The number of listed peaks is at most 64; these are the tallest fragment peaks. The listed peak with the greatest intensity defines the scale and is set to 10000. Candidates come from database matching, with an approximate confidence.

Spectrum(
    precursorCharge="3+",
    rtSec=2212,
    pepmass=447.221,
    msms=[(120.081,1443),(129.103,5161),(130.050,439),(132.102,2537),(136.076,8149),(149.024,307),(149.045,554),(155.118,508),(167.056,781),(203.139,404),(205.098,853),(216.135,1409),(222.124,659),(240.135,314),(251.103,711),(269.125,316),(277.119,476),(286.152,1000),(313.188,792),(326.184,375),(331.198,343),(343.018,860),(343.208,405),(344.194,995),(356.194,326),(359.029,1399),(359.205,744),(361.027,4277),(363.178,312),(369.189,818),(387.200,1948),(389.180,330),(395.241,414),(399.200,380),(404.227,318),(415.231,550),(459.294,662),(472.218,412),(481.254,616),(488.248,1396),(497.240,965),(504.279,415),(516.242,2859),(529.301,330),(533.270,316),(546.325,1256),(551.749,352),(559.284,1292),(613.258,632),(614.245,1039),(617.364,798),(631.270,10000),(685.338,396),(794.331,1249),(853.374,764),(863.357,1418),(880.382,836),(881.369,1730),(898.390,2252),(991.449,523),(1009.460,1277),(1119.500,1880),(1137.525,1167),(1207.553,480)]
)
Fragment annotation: 132.102 y(1); 203.139 y(2); 331.198 y(3); 459.294 y(4); 546.325 y(5); 286.152 b(2); 387.200 b(3); 516.242 b(4); 631.270 b(5); 794.331 b(6); 881.369 b(7); 1009.460 b(8); 1137.525 b(9); 313.188 y(3)-18; 529.301 y(5)-17; 269.125 b(2)-17; 369.189 b(3)-18; 613.258 b(5)-18; 614.245 b(5)-17; 863.357 b(7)-18; 991.449 b(8)-18; 1119.500 b(9)-18; 359.205 a(3); 488.248 a(4); 853.374 a(7); 216.135 int SK; 251.103 int YS; 326.184 int SKQ-18; 344.194 int SKQ; 415.231 int SKQA; 136.076 Imm-Y
Likeliest peptide: RETEDYSKQAL (prob. 99%)
Formula: C56H90N16O22 | Monoisotopic mass: 1338.6416 Da | Intensity explained: 62% | Cleavages seen: 9 of 10 | From protein: Laminin subunit gamma-2 (LAMC2, Q13753) | Location: 780-790 | Precursor neutral mass: 1338.641 Da

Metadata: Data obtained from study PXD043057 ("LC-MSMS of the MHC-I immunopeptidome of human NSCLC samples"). Derived from Homo sapiens. Recorded for this sample: material: lung tumor tissue; clinical group: non-small cell lung carcinoma; extract: MHC class I immunoprecipitation (W6/32), eluted peptides. The spectra come from peptides that were not subjected to protease digestion. Which instrument? orbitrap.